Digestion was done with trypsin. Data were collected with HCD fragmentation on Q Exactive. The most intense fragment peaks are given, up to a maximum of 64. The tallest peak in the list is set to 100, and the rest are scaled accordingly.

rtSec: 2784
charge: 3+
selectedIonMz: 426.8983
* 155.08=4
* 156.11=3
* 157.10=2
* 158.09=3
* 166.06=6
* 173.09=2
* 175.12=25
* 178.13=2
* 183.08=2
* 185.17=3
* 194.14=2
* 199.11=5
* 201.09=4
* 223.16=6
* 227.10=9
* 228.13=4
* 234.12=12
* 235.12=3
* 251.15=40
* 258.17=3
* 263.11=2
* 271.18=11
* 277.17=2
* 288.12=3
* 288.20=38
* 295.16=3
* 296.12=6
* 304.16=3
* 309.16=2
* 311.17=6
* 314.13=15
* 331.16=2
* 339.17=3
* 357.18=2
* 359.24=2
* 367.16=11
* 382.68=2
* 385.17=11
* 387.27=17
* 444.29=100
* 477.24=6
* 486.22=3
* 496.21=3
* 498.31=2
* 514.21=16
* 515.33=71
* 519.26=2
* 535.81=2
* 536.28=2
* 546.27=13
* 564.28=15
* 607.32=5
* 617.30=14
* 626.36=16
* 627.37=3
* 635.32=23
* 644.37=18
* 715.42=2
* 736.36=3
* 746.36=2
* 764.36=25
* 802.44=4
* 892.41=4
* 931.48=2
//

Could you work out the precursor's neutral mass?
The m/z less the proton mass (1.00728), all multiplied by 3, is 1277.673 Da.

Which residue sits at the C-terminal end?
Arginine, R.

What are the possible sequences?
LHPESAEAGVIR
ID confidence: very strong

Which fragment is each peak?
175.12: y1, 288.20: y2, 387.27: y3, 194.14: y3++, 444.29: y4, 515.33: y5, 258.17: y5++, 644.37: y6, 715.42: y7, 802.44: y8, 931.48: y9, 251.15: b2, 477.24: b4, 564.28: b5, 635.32: b6, 764.36: b7, 382.68: b7++, 892.41: b9, 158.09: y1-NH3, 271.18: y2-NH3, 626.36: y6-H2O, 546.27: b5-H2O, 617.30: b6-H2O, 309.16: b6-H2O++, 223.16: a2, 536.28: a5, 607.32: a6, 736.36: a7, 157.10: GV internal, 173.09: AE-CO internal, 183.08: AE-H2O internal, 199.11: PE-CO internal, 201.09: AE internal, 227.10: PE internal, 228.13: AGV internal, 288.12: ESA internal, 296.12: PES-H2O internal, 314.13: PES internal, 357.18: EAGV internal, 385.17: PESA internal, 514.21: PESAE internal